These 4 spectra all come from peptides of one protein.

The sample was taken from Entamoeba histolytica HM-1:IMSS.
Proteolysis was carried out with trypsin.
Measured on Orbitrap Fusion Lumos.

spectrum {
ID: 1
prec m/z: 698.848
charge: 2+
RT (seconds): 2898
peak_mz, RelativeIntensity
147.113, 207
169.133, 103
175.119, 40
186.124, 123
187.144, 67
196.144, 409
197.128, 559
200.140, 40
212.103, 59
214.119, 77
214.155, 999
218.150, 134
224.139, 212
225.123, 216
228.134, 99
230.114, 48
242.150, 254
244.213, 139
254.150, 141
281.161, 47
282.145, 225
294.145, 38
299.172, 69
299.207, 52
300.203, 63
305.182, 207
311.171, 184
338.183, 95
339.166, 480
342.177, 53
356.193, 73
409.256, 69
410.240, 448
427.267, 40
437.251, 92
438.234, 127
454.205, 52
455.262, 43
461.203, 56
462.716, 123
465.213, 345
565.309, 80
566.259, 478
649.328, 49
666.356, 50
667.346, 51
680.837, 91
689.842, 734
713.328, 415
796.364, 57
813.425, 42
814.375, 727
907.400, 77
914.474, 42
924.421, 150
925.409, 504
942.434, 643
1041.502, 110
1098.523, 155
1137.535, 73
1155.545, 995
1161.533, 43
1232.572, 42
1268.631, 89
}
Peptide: QLGGVQTFTC[+57.0215]SAK
Reliability: 99%
Fragment matches:
mz,ion
147.113,y1
200.140,y2-18
212.103,int. QT-18
214.119,int. GGV
214.155,a2
218.150,y2
224.139,b2-18
225.123,b2-17
228.134,int. VQ
230.114,int. QT
242.150,b2
281.161,b3-18
282.145,b3-17
299.172,b3
305.182,y3
338.183,b4-18
339.166,b4-17
342.177,int. GGVQ
356.193,b4
427.267,a5
437.251,b5-18
438.234,b5-17
455.262,b5
462.716,y8-18^2
465.213,y4
565.309,b6-18
566.259,y5
666.356,b7-18
667.346,b7-17
689.842,parent-18^2
713.328,y6
796.364,y7-18
813.425,b8-18
814.375,y7
914.474,b9-18
924.421,y8-18
925.409,y8-17
942.434,y8
1041.502,y9
1098.523,y10
1137.535,y11-18
1155.545,y11
1161.533,b11-18
1232.572,b12-18
1268.631,y12

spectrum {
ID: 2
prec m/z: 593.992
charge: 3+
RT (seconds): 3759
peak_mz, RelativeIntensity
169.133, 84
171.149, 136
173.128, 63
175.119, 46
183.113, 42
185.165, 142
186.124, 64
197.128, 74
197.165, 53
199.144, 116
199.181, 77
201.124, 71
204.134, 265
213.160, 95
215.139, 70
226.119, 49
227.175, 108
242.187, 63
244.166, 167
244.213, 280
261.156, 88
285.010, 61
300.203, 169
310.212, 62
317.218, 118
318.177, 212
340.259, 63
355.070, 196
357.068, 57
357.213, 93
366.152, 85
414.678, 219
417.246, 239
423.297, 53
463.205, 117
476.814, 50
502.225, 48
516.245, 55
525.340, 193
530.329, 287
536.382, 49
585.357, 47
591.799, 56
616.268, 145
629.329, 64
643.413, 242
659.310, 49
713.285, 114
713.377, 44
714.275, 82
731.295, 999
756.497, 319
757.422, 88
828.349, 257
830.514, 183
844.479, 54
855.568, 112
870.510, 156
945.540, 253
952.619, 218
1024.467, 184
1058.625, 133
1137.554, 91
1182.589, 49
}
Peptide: DRTENDPPVIILVGNK
Reliability: 99%
Fragment matches:
mz,ion
169.133,int. PV-28
185.165,int. VI-28
197.128,int. PV
199.181,int. II-28
213.160,int. VI
227.175,int. II
261.156,y2
310.212,int. PVI
318.177,y3
340.259,int. IIL
366.152,b6^2
414.678,b7^2
417.246,y4
423.297,int. PVII
463.205,b8^2
476.814,y9^2
502.225,b4
525.340,y10^2
530.329,y5
536.382,int. PVIIL
616.268,b5
643.413,y6
713.285,b6-18
714.275,b6-17
731.295,b6
756.497,y7
828.349,b7
855.568,y8
952.619,y9
1024.467,b9
1137.554,b10

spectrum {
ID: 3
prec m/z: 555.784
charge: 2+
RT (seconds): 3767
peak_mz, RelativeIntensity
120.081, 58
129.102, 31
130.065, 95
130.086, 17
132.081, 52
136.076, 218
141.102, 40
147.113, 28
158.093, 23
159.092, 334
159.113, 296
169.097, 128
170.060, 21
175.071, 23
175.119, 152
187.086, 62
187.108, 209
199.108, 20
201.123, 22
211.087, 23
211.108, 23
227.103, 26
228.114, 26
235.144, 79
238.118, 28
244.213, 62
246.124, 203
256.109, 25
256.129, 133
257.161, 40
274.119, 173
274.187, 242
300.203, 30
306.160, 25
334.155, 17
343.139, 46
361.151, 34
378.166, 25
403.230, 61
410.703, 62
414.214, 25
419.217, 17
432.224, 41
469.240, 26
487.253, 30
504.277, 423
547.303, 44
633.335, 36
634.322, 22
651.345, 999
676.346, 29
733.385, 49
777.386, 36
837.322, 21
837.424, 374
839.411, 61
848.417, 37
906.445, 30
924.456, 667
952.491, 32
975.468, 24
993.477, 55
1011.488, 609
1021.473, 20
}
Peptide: VSSWFTEVR
Reliability: 99%
Fragment matches:
mz,ion
120.081,imm. F
158.093,y1-17
159.092,imm. W
159.113,a2
169.097,b2-18
175.071,int. SS
175.119,y1
187.108,b2
246.124,int. SW-28
256.109,int. SW-18
256.129,b3-18
257.161,y2-17
274.119,int. SW
274.187,y2
306.160,int. WF-28
334.155,int. WF
343.139,int. SSW-18
361.151,int. SSW
378.166,int. FTE
403.230,y3
410.703,y6-17^2
419.217,y6^2
487.253,y4-17
504.277,y4
633.335,y5-18
634.322,y5-17
651.345,y5
837.424,y6
906.445,y7-18
924.456,y7
993.477,y8-18
1011.488,y8

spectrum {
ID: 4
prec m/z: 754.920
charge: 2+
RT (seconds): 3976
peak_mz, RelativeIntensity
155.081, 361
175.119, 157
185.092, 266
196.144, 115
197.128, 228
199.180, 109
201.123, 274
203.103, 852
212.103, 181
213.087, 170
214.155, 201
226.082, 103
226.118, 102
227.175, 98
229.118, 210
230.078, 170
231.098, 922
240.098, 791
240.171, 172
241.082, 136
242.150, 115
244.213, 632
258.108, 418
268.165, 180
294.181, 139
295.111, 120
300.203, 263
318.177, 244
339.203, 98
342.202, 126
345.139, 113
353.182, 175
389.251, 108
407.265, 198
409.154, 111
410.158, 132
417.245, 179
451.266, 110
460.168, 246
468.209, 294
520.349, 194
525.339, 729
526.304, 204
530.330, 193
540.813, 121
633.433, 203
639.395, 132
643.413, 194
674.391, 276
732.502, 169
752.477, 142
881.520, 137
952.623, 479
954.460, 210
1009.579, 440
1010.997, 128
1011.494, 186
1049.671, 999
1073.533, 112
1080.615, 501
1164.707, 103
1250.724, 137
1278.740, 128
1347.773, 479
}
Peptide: TENDPPVIILVGNK
Reliability: 99%
Fragment matches:
mz,ion
203.103,a2
213.087,b2-18
231.098,b2
294.181,int. PPV
318.177,y3
345.139,b3
407.265,int. PPVI
417.245,y4
460.168,b4
520.349,int. PPVII
525.339,y10^2
530.330,y5
633.433,int. PPVIIL
643.413,y6
952.623,y9
1049.671,y10
1164.707,y11
1278.740,y12

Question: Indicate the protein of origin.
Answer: Rab family GTPase (EHI_143650, A0A8U0WP91).

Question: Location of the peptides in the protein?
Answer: VSSWFTEVR (100-108), DRTENDPPVIILVGNK (109-124), TENDPPVIILVGNK (111-124), QLGGVQTFTCSAK (144-156).

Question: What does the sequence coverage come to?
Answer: They account for 38 of the protein's 208 residues (18%).